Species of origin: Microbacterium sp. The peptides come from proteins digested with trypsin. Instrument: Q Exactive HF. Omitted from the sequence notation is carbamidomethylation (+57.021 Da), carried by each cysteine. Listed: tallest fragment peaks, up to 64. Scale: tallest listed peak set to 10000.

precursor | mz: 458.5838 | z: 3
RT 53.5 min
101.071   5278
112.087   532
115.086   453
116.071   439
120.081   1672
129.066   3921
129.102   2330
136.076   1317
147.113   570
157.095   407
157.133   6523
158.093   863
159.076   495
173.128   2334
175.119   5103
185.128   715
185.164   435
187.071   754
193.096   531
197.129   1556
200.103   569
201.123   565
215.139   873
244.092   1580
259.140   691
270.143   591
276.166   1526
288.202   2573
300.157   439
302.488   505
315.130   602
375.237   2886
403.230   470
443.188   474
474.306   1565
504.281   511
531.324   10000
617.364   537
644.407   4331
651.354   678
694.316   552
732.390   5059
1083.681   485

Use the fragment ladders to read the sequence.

The neutral mass is 1372.730 Da for the 3+ precursor at m/z 458.5838.

y-ion series, C-terminus onward, starting at 19.018 (water plus a proton):
y1 175.119: +156.101 = R
y2 276.166: +101.047 = T
y3 375.237: +99.071 = V
y4 474.306: +99.069 = V
y5 531.324: +57.018 = G
y6 644.407: +113.083 = L/I
Difference between MH+ and the last y ion: 729.33 = an unread stretch

b ions, from the N-terminus, starting at a proton (1.007):
b(n) 129.066: +128.059 = a gap that fits Q, or A + G (order open)
b(n) 244.092: +115.026 = D
b(n) 315.130: +71.038 = A
b(n) 443.188: +128.058 = Q

Between the cleavages of b 443.188 and y 644.407, by the precursor mass: 287.15 = a gap that fits M + R (order open)

The steps fix [128.059 Da]DAQ[287.15 Da]LGVVTR, where a mass stands for residues that they leave open. L = Leu or Ile.

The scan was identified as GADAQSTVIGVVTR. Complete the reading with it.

Gap 128.059 -> GA (128.059)
Gap 287.15 -> STV (287.148)
Peptide mass: 1372.731 Da (calculated).

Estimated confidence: 0.99
Matched peaks: 101.071 a2, 112.087 imm(R-NH3), 129.066 b2, 129.102 internal GV-CO, 157.095 internal GV, 158.093 y1-NH3, 159.076 internal AD-CO, 173.128 internal TV-CO, 175.119 y1, 187.071 internal AD, 200.103 internal AQ, 201.123 internal TV, 244.092 b3, 259.140 y2-NH3, 276.166 y2, 315.130 b4, 375.237 y3, 443.188 b5, 474.306 y4, 531.324 y5, 644.407 y6